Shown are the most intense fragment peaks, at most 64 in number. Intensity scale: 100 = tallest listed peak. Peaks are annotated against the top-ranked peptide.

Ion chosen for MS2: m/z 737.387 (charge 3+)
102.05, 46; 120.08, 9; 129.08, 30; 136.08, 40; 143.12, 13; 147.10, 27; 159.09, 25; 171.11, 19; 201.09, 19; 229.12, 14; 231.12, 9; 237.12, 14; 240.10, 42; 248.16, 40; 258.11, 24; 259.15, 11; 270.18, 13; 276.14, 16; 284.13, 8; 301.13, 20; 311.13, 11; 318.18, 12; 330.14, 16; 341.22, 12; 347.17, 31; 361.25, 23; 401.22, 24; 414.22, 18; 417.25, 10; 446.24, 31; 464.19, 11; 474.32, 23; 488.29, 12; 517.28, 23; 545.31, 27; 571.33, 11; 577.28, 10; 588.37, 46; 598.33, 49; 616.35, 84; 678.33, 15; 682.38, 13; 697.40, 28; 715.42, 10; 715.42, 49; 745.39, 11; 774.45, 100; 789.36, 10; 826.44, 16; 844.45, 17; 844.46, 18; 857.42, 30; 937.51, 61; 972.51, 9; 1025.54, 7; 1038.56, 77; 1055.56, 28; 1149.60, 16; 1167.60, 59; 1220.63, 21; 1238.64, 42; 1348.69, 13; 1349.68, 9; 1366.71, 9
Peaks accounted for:
248.16,y2
361.25,y3
588.37,y5
774.45,y6
937.51,y7
1038.56,y8
1167.60,y9
1238.64,y10
1366.71,y11
276.14,b2
347.17,b3
446.24,b4
545.31,b5
616.35,b6
715.42,b7
844.46,b8
972.51,b9
1149.60,y9-H2O
1220.63,y10-H2O
1348.69,y11-H2O
1349.68,y11-NH3
330.14,b3-NH3
598.33,b6-H2O
697.40,b7-H2O
826.44,b8-H2O
1025.54,b10-H2O
143.12,AV-CO internal
171.11,AV internal
229.12,VE internal
240.10,EQ-H2O internal
258.11,EQ internal
270.18,AVV internal
301.13,WN internal
318.18,FAV internal
341.22,NLI internal
414.22,WNL internal
417.25,FAVV internal
464.19,YWN internal
577.28,YWNL internal
102.05,imm. E
120.08,imm. F
136.08,imm. Y
159.09,imm. W
ID: QFAVVAVEQAETYWNLITK (firm)
Intensity explained: 75%
Backbone bonds with an ion: 15 of 18
Observed mass: 2209.139 Da
Order not fixed by the main ion series: Q1-F2, N15-L16, T18-K19

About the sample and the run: The digestion used trypsin.